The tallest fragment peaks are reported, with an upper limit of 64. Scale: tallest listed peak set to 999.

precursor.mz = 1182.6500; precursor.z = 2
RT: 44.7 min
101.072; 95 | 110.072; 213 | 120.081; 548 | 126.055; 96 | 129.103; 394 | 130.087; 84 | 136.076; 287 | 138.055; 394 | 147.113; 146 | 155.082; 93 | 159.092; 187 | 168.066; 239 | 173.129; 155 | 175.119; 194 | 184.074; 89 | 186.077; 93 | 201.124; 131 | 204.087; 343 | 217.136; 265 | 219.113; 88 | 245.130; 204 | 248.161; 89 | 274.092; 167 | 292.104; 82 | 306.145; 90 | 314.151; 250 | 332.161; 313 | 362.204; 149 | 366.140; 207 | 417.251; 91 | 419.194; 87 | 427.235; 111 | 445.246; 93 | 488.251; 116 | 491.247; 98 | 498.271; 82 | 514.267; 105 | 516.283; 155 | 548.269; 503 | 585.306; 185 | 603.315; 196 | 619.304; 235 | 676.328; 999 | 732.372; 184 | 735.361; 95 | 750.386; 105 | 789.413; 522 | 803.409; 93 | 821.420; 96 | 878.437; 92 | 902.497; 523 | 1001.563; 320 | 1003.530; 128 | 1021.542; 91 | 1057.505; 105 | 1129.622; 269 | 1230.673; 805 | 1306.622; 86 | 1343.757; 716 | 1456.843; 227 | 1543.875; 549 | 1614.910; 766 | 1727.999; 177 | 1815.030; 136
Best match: AFSPFSIASLLTQVLLGAGENTK 99%
Modifications: none | Molecular formula: C108H174N26O33 | Calculated mass: 2363.2737 Da | Error: +5.0 ppm | Share of listed intensity explained: 75% | Bond coverage: 20 of 22 | Source protein: Plasma protease C1 inhibitor (SERPING1, P05155) | Measured neutral mass: 2363.285 Da | Order not shown by the fragments: A1-F2, P4-F5
Marked peaks: y7 at 676.328; y12 at 1230.673; y16 at 1614.910; y13 at 1343.757; y15 at 1543.875; imm F at 120.081; y9 at 902.497; y8 at 789.413; y5 at 548.269; y1-18 at 129.103; y10 at 1001.563; internal FSP at 332.161; y11 at 1129.622; internal PF-28 at 217.136; internal FSP-18 at 314.151; y6 at 619.304; y14 at 1456.843; internal PF at 245.130; internal PFSIAS at 603.315; b7-18 at 732.372; y17 at 1727.999; internal SI-28 at 173.129; internal PFSIA at 516.283; y3 at 362.204; y1 at 147.113; y18 at 1815.030; internal SI at 201.124; b10-18 at 1003.530; b7 at 750.386; y4 at 491.247; b8 at 821.420; imm Q at 101.072; internal PFSI at 445.246; b8-18 at 803.409; b10 at 1021.542; b3 at 306.145; y2 at 248.161; b2 at 219.113; internal SPFS at 419.194; y1-17 at 130.087

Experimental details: Organism(s): Homo sapiens. Peptide fragmentation: HCD.